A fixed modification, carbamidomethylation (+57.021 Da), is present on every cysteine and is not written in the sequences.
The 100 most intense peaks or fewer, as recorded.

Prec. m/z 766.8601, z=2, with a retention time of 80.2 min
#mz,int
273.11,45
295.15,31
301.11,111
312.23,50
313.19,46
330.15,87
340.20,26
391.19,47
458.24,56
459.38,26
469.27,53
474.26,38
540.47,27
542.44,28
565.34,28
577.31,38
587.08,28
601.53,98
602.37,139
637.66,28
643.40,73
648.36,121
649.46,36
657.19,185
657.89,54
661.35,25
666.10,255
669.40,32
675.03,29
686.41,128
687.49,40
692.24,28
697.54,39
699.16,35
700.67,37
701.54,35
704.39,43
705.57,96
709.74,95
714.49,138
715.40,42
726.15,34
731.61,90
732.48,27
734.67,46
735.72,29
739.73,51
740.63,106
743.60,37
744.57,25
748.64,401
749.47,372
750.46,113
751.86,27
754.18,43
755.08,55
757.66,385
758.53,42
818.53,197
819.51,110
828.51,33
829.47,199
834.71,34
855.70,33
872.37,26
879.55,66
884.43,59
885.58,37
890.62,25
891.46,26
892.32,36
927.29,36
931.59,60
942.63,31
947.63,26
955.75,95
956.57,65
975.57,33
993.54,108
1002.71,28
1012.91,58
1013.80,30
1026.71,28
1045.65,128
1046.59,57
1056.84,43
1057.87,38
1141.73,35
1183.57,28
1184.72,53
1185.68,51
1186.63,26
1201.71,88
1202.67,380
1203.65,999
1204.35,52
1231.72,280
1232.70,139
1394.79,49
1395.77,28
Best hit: NSQPLNEYIDGM(+15.99)K(+8.01) [0.99]
PTMs: oxidation on M12 and a heavy SILAC label on K13
Chemical formula: C58[13C]6H101N15[15N]2O24S
Calculated mass: 1531.7068 Da
Precursor mass error: -0.8 ppm
Share of listed intensity explained: 28%
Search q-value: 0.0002
Residues the ladder does not order: N1-Q3, P4-L5, E7-I9, D10-G11, M12-K13
Annotated peaks:
1203.65,y10
757.66,parent-H2O^2
1231.72,b11
1232.70,b11 M+1
602.37,y10^2
993.54,y8
330.15,b3
879.55,y7
312.23,b3-H2O
474.26,y4
975.57,y8-H2O
540.47,b5

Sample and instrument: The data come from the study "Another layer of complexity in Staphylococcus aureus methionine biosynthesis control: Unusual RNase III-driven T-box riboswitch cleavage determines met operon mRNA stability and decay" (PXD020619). Sample source (organism): Staphylococcus aureus subsp. aureus str. Newman. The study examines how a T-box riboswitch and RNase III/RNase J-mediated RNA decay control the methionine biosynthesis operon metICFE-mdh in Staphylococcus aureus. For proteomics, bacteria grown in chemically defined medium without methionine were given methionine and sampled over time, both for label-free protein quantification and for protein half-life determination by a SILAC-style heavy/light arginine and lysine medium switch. Peptides were generated by digestion with trypsin. Frag. method: CID. Fragment masses are of low resolution, good to about 0.5 m/z.